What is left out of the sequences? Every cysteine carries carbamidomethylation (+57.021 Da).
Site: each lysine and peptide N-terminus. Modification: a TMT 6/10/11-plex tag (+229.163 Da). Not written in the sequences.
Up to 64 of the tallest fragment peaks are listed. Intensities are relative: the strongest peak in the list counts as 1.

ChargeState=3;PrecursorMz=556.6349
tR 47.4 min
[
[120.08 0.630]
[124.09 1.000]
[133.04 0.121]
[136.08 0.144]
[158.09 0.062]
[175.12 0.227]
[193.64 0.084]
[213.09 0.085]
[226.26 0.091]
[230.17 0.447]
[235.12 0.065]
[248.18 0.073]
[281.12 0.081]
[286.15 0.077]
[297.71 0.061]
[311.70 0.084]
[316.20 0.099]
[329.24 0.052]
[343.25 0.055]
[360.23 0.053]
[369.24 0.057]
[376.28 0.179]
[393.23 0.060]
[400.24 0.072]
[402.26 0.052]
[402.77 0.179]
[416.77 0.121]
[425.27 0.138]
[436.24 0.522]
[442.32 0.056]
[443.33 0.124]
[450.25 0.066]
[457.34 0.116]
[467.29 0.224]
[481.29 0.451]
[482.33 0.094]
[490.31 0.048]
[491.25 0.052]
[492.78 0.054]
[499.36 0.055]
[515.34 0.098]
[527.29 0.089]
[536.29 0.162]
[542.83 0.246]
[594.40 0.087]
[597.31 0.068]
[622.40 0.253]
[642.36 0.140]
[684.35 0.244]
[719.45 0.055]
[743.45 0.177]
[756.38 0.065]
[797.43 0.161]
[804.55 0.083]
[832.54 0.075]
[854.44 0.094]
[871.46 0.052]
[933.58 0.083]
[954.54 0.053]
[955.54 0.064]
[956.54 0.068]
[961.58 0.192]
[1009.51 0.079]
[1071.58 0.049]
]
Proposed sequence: RLCPDISFFQR
Certainty: very strong, 99%
Other candidates: none
Chemical formula: C72[13C]4H119N20[15N]O19S
Calculated mass: 1666.8816 Da
Precursor error: +0.7 ppm
Intensity explained: 39%
Bonds covered: 8 of 10
Organism: Homo sapiens
Precursor neutral mass: 1666.883 Da
Matched peaks: {"175.12": "y1", "450.25": "y3", "597.31": "y4", "684.35": "y5", "797.43": "y6", "1009.51": "y8", "193.64": "b1 2+", "499.36": "b2", "436.24": "b5 2+", "492.78": "b6 2+", "1071.58": "b7", "536.29": "b7 2+", "158.09": "y1-NH3", "286.15": "y2-NH3", "482.33": "b2-NH3", "642.36": "b3-NH3", "854.44": "b5-NH3", "527.29": "b7-H2O 2+", "120.08": "imm. F", "133.04": "imm. C(cam)", "230.17": "intact tag"}

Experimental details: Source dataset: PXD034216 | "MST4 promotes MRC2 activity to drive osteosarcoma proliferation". Taxonomy: Homo sapiens. Sample conditions: strain: SaOS-2; material: osteosarcoma cells; tmt mix: MST4 overexpression and empty vector control, three replicates each. Proteolysis was carried out with trypsin. Instrument used: Orbitrap Fusion. Fragmentation used: HCD.